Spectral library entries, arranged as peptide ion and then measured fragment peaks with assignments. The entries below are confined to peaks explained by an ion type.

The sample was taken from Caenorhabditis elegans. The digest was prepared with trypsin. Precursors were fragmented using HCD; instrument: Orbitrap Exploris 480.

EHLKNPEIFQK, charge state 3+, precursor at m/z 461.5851
[
mz: 120.080; rel: 100; assignment: immonium F
mz: 129.102; rel: 56; assignment: y1-H2O
mz: 130.086; rel: 14; assignment: y1-NH3
mz: 147.112; rel: 26; assignment: y1
mz: 199.105; rel: 3; assignment: int. PE-CO
mz: 227.101; rel: 7; assignment: int. PE
mz: 242.184; rel: 3; assignment: int. LK
mz: 249.097; rel: 18; assignment: b2-H2O
mz: 251.151; rel: 2; assignment: int. HL
mz: 257.160; rel: 4; assignment: y2-H2O
mz: 258.144; rel: 6; assignment: y2-NH3
mz: 267.107; rel: 13; assignment: b2
mz: 268.165; rel: 4; assignment: y4^2+
mz: 275.172; rel: 4; assignment: y2
mz: 276.133; rel: 5; assignment: int. FQ
mz: 302.664; rel: 4; assignment: b5-H2O^2+
mz: 340.185; rel: 3; assignment: int. PEI
mz: 351.187; rel: 2; assignment: b6-H2O^2+
mz: 351.685; rel: 5; assignment: b6-NH3^2+
mz: 356.230; rel: 3; assignment: int. LKN
mz: 362.180; rel: 6; assignment: b3-H2O
mz: 372.705; rel: 2; assignment: y6-NH3^2+
mz: 380.193; rel: 6; assignment: b3
mz: 381.211; rel: 21; assignment: y6^2+
mz: 415.710; rel: 5; assignment: b7-H2O^2+
mz: 418.569; rel: 6; assignment: y10^3+
mz: 418.906; rel: 6; assignment: y10^3+ isotope
mz: 422.239; rel: 11; assignment: y3
mz: 455.582; rel: 7; assignment: prec-H2O^3+
mz: 472.752; rel: 2; assignment: b8-NH3^2+
mz: 493.759; rel: 5; assignment: y8-NH3^2+
mz: 508.288; rel: 3; assignment: b4
mz: 535.321; rel: 13; assignment: y4
mz: 604.318; rel: 7; assignment: b5-H2O
mz: 605.310; rel: 4; assignment: b5-NH3
mz: 622.323; rel: 4; assignment: b5
mz: 664.364; rel: 4; assignment: y5
mz: 761.421; rel: 10; assignment: y6
mz: 830.403; rel: 2; assignment: b7-H2O
mz: 875.458; rel: 3; assignment: y7
mz: 1003.559; rel: 2; assignment: y8
]
Estimated probability: 99%

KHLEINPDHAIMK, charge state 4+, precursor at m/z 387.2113
[
mz: 129.102; rel: 100; assignment: y1-H2O
mz: 130.086; rel: 52; assignment: y1-NH3
mz: 147.112; rel: 74; assignment: y1
mz: 246.134; rel: 15; assignment: b4-NH3^2+
mz: 249.133; rel: 64; assignment: b2-NH3
mz: 254.646; rel: 13; assignment: b4^2+
mz: 266.159; rel: 18; assignment: b2
mz: 271.141; rel: 21; assignment: y7^3+
mz: 278.150; rel: 24; assignment: y2
mz: 300.169; rel: 15; assignment: y5^2+
mz: 322.186; rel: 13; assignment: int. HAI
mz: 350.146; rel: 10; assignment: int. PDH
mz: 357.174; rel: 9; assignment: int. EIN
mz: 357.685; rel: 12; assignment: y6^2+
mz: 362.218; rel: 17; assignment: b3-NH3
mz: 379.246; rel: 6; assignment: b3
mz: 380.191; rel: 7; assignment: int. HLE
mz: 391.235; rel: 8; assignment: y3
mz: 397.203; rel: 19; assignment: y7-H2O^2+
mz: 406.208; rel: 84; assignment: y7^2+
mz: 421.181; rel: 17; assignment: int. PDHA
mz: 437.211; rel: 11; assignment: int. DHAI
mz: 454.716; rel: 12; assignment: y8-NH3^2+
mz: 462.273; rel: 22; assignment: y4
mz: 463.234; rel: 16; assignment: y8^2+
mz: 465.736; rel: 7; assignment: b8-NH3^2+
mz: 466.238; rel: 7; assignment: b8-NH3^2+ isotope
mz: 473.247; rel: 6; assignment: y12^3+
mz: 490.278; rel: 9; assignment: b4-H2O
mz: 491.260; rel: 34; assignment: b4-NH3
mz: 508.287; rel: 27; assignment: b4
mz: 534.265; rel: 19; assignment: b9-NH3^2+
mz: 542.782; rel: 12; assignment: b9^2+
mz: 599.331; rel: 30; assignment: y5
mz: 604.341; rel: 8; assignment: b5-NH3
mz: 621.368; rel: 9; assignment: b5
mz: 665.305; rel: 13; assignment: int. PDHAIM
mz: 714.359; rel: 20; assignment: y6
mz: 811.408; rel: 16; assignment: y7
]
Estimated probability: 99%